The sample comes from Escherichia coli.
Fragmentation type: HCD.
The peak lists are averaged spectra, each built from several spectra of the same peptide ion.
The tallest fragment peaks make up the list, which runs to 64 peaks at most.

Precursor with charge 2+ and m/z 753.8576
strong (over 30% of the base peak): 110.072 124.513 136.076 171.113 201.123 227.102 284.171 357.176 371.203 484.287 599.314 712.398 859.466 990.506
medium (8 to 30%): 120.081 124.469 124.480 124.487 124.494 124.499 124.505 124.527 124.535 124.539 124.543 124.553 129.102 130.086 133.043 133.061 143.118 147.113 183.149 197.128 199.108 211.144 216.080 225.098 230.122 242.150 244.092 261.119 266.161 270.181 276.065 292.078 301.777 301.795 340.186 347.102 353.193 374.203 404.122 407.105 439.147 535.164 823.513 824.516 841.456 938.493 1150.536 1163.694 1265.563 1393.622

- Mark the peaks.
  H immonium (110.072), F immonium (120.081), y1-H2O (129.102), y1-NH3 (130.086), C(cam) immonium (133.043), a2 (143.118), y1 (147.113), b2 (171.113), internal-IS (201.123), internal-SH (225.098), b3 (242.150), internal-GAD (244.092), y2-H2O (266.161), internal-DC[Carbamidomethyl] (276.065), y2 (284.171), internal-C[Carbamidomethyl]M (292.078), internal-ADC[Carbamidomethyl] (347.102), y3-H2O (353.193), b4 (357.176), y3 (371.203), internal-GADC[Carbamidomethyl] (404.122), internal-DC[Carbamidomethyl]M (407.105), internal-C[Carbamidomethyl]MF (439.147), y4 (484.287), y5 (599.314), y6 (712.398), y7-H2O (841.456), y7 (859.466), y8 (990.506), y9 (1150.536), y10 (1265.563), y12 (1393.622)

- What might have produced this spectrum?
  LGADC[Carbamidomethyl]MFLDISHK (secure, 99%)

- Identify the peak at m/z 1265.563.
  m/z: 1265.563 | Ion: y10 | Description: the last 10 residues (DCMFLDISHK), charge 1+